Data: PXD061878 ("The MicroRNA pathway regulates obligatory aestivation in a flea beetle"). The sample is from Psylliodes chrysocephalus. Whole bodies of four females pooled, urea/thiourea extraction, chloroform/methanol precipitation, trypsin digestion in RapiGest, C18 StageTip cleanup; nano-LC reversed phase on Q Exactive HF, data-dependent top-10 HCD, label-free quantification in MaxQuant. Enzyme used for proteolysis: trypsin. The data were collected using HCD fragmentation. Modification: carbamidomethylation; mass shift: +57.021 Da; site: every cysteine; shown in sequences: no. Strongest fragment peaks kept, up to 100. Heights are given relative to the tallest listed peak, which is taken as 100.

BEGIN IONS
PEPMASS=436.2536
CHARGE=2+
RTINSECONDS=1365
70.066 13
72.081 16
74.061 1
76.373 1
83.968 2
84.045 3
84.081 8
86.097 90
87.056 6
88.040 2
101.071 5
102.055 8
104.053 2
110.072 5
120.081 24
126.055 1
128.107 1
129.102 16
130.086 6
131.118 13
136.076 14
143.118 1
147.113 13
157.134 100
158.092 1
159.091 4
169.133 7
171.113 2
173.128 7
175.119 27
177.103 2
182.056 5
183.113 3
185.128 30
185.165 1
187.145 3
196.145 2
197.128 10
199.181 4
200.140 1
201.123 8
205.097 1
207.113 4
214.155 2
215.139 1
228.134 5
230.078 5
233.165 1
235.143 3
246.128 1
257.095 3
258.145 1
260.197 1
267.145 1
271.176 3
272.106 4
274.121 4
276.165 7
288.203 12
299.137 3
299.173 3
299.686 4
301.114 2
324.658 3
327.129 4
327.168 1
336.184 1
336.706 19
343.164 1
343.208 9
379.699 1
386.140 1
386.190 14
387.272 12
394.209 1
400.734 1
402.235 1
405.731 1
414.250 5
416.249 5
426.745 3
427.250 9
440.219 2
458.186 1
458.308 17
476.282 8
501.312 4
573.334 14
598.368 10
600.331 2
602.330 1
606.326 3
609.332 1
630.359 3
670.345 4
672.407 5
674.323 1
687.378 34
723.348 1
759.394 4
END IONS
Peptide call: ALNDAVIR
Confidence: near certain, 99%
Molecular formula: C37H66N12O12
Calculated monoisotopic mass: 870.4923 Da
Error: +0.4 ppm
Backbone bonds with an ion: 7 of 7
Source protein: D-beta-hydroxybutyrate dehydrogenase, mitochondrial (PSYICH_LOCUS14225, A0A9P0GFN1)
Observed mass: 870.493 Da
Fragment assignments:
m/z 72.081: imm V
m/z 86.097: imm L/I
m/z 87.056: imm N
m/z 88.040: imm D
m/z 143.118: int(AV-CO)
m/z 157.134: a2
m/z 158.092: y1-NH3
m/z 171.113: int(AV)
m/z 175.119: y1
m/z 185.128: b2
m/z 200.140: int(LN-CO)
m/z 228.134: int(LN)
m/z 230.078: int(ND)
m/z 271.176: a3
m/z 288.203: y2
m/z 299.173: b3
m/z 301.114: int(NDA)
m/z 387.272: y3
m/z 400.734: y7++
m/z 427.250: precursor-H2O++
m/z 458.308: y4
m/z 573.334: y5
m/z 670.345: y6-NH3
m/z 687.378: y6